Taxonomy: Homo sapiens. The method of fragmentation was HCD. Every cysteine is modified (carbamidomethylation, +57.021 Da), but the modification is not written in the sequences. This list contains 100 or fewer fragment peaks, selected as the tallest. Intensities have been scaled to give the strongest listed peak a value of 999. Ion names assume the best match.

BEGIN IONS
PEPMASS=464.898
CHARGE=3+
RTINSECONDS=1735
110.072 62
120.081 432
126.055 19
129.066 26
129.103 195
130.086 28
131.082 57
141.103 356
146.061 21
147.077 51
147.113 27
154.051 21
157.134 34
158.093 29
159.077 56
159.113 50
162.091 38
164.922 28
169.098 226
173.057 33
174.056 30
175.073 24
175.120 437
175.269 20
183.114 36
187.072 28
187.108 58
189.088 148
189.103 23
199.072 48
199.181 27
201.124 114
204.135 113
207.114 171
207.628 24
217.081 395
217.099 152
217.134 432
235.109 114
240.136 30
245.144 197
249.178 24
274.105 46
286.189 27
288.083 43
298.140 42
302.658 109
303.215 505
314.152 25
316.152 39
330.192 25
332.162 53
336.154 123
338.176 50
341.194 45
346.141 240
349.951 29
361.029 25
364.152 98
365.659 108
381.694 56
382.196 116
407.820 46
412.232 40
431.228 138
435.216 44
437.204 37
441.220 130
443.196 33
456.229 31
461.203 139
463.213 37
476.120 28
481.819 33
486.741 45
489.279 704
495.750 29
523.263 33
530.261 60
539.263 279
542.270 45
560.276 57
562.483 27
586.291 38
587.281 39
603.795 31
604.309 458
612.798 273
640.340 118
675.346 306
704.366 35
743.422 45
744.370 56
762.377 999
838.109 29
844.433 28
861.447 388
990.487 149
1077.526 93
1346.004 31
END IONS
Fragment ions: 175.120: y1, 303.215: y2, 489.279: y4, 245.144: y4^2, 604.309: y5, 302.658: y5^2, 675.346: y6, 338.176: y6^2, 762.377: y7, 381.694: y7^2, 861.447: y8, 431.228: y8^2, 990.487: y9, 495.750: y9^2, 1077.526: y10, 539.263: y10^2, 612.798: y11^2, 441.220: y12^3, 169.098: b2, 158.093: y1-NH3, 286.189: y2-NH3, 207.628: y3-H2O^2, 586.291: y5-H2O, 587.281: y5-NH3, 744.370: y7-H2O, 486.741: y9-H2O^2, 530.261: y10-H2O^2, 603.795: y11-H2O^2, 141.103: a2, 131.082: SA-CO internal, 159.077: SA internal, 159.113: VS-CO internal, 173.057: DG internal, 187.072: AD internal, 187.108: VS internal, 189.088: SE-CO internal, 199.072: SE-H2O internal, 207.114: FS-CO internal, 217.081: SE internal, 217.099: FS-H2O internal, 235.109: FS internal, 274.105: SAD internal, 298.140: SEV-H2O internal, 314.152: PFS-H2O internal, 316.152: SEV internal, 332.162: PFS internal, 346.141: FSE-H2O internal, 364.152: FSE internal, 461.203: PFSE internal, 560.276: PFSEV internal, 120.081: imm(F)
Peptide call: APFSEVSADGEKR (confidence 0.99)
Modified residues: none
Molecular formula: C59H93N17O22
Calculated mass: 1391.6681 Da